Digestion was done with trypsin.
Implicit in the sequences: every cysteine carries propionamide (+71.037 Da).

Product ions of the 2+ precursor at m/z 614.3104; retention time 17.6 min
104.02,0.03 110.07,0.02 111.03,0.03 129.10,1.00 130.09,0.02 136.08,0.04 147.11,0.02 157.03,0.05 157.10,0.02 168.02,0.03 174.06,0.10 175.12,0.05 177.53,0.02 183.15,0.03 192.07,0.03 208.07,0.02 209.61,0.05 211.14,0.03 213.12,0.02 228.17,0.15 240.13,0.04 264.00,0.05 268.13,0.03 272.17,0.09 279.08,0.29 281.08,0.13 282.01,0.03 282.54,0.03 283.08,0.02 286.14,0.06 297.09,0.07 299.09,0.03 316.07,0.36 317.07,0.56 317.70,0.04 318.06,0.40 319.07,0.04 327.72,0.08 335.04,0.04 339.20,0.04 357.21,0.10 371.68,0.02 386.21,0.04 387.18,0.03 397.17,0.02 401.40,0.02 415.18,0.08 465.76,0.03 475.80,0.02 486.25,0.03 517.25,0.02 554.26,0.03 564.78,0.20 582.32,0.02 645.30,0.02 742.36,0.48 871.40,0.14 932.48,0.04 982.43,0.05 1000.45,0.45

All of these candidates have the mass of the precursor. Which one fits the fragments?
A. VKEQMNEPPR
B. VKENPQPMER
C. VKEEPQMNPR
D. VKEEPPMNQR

Select C (VKEEPQMNPR). The counts of b and y ions that match are 7 for A, 6 for B, 13 for C and 10 for D.

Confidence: confident
Annotated peaks: y6 = 742.36, y8 = 1000.45, y9++ = 564.78, b2 = 228.17, y7 = 871.40, b3 = 357.21, y2 = 272.17, y1 = 175.12, y8-H2O = 982.43, b3-H2O = 339.20, y3 = 386.21, b4 = 486.25, b2-NH3 = 211.14, y5 = 645.30, y6++ = 371.68, y4 = 517.25